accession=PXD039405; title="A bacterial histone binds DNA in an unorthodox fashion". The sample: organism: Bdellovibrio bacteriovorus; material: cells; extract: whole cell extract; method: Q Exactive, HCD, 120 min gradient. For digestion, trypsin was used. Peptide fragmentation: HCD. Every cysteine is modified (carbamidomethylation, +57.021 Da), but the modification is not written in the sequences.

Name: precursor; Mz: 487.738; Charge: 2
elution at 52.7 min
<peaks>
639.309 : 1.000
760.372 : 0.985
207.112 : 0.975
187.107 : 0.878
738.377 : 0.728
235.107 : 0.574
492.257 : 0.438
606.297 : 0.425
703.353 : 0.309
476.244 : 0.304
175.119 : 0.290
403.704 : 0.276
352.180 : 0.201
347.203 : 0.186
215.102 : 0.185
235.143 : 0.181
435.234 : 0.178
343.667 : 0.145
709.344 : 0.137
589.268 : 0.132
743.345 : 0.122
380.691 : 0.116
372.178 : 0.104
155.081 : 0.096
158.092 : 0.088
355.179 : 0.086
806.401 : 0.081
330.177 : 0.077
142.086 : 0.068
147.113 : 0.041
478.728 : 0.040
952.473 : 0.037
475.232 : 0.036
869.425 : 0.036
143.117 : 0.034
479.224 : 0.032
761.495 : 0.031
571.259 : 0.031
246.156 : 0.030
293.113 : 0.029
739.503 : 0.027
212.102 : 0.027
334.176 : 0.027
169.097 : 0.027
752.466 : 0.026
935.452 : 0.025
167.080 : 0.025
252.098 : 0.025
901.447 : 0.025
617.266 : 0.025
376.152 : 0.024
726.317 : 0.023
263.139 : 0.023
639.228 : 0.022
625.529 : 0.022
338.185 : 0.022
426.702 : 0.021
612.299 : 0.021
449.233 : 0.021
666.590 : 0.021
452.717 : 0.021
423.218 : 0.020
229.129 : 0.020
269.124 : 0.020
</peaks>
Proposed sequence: DVGPNGPYR
Probability correct: 0.99
Modified residues: none
Formula: C42H63N13O14
Monoisotopic mass: 973.4617 Da
Taxon: Bdellovibrio bacteriovorus
Neutral mass: 973.461 Da
Peak annotations: y7 at 760.37, a2 at 187.11, y4 at 492.26, y5 at 606.30, y6 at 703.35, y1 at 175.12, y6^2+ at 352.18, b2 at 215.10, y3 at 435.23, y6-NH3^2+ at 343.67, y5-NH3 at 589.27, y7-NH3 at 743.35, y7^2+ at 380.69, y7-NH3^2+ at 372.18, internal GP at 155.08, y1-NH3 at 158.09, parent-H2O^2+ at 478.73, y4-NH3 at 475.23, parent-NH3^2+ at 479.22, internal PN at 212.10, y2 at 338.19, internal GPN at 269.12